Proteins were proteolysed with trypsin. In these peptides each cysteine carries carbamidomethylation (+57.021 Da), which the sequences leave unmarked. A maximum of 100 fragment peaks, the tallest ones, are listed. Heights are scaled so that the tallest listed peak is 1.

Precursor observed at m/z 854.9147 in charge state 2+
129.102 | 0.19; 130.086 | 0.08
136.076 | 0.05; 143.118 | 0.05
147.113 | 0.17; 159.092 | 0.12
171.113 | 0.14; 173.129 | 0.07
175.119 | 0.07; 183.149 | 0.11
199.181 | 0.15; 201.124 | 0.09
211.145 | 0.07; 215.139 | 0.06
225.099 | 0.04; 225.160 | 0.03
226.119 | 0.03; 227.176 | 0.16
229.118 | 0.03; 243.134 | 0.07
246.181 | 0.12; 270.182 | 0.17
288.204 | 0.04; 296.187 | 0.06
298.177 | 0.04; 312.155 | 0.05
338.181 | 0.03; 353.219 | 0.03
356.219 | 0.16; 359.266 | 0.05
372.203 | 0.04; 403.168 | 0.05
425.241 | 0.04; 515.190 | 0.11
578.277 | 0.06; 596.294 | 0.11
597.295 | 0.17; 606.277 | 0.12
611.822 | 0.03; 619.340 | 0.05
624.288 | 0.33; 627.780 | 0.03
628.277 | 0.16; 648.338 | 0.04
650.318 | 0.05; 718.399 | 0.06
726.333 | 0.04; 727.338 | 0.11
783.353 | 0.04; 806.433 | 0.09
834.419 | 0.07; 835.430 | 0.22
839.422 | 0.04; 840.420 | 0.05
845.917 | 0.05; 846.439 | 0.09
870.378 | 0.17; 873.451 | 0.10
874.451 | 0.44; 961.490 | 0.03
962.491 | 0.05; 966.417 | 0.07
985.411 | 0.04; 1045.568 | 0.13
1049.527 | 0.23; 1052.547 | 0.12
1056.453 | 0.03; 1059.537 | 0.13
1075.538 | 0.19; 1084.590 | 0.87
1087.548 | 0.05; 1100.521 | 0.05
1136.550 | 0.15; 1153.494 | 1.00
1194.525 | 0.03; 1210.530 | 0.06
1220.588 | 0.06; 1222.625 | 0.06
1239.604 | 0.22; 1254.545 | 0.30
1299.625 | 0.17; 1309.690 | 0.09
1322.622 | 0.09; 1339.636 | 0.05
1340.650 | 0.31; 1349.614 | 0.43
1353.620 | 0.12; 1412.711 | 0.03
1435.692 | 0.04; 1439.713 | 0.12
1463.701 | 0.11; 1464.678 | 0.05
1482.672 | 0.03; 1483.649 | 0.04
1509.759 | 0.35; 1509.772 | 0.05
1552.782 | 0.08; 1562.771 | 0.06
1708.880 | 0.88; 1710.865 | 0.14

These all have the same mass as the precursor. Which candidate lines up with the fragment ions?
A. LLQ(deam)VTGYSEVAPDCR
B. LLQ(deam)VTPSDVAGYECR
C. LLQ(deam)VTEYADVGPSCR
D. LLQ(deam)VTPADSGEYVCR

Candidate D, LLQ(deam)VTPADSGEYVCR. Matched b and y ion counts: 8 for A, 9 for B, 8 for C and 13 for D.

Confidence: confident, 99%
Peaks accounted for: 136.076 [Imm-Y], 175.119 [y1], 199.181 [a2], 227.176 [b2], 356.219 [b3], 597.295 [y4], 627.780 [y11^2+], 726.333 [y5], 783.353 [y6], 845.917 [parent-18^2+], 870.378 [y7], 985.411 [y8], 1056.453 [y9], 1153.494 [y10], 1254.545 [y11], 1353.620 [y12], 1464.678 [y13-18], 1482.672 [y13]